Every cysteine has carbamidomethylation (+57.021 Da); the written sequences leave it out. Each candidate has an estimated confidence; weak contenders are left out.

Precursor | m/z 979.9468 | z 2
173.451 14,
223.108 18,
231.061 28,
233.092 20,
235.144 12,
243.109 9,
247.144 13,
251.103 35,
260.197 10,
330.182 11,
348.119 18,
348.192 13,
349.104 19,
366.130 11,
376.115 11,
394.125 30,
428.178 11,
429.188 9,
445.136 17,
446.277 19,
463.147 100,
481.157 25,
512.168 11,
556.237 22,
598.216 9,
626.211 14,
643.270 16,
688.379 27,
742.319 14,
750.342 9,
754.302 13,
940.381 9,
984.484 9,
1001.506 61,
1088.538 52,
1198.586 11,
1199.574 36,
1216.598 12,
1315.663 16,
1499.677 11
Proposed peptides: {"DDYSYVQSPTDNQWIK": "confident, 99%"}
Chemical formula: C87H123N21O31; Monoisotopic mass: 1957.8694 Da; Intensity explained: 76%; Backbone bonds with an ion: 10 of 15; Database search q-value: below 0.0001
Ion assignments: 463.147 b4-H2O; 1001.506 y8; 1088.538 y9; 1199.574 y10-NH3; 251.103 YS internal; 394.125 b3; 231.061 b2; 688.379 y5; 481.157 b4; 556.237 PTDNQ internal; 233.092 YS-H2O internal; 446.277 y3; 223.108 YS-CO internal; 1315.663 y11; 742.319 PTDNQW internal; 626.211 b5-H2O; 1216.598 y10; 376.115 b3-H2O; 1198.586 y10-H2O; 428.178 PTDN internal; 366.130 a3; 260.197 y2; 429.188 NQW internal; 243.109 NQ internal; 984.484 y8-NH3

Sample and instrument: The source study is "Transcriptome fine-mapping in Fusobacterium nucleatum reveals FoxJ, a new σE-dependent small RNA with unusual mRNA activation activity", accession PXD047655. The analysed material came from Fusobacterium nucleatum subsp. nucleatum ATCC 23726. Conditions of this sample: strain: ATCC 23726; material: cells; genome: NZ_CP028109.1. Protease: trypsin. Recorded with HCD fragmentation (instrument: Orbitrap Fusion).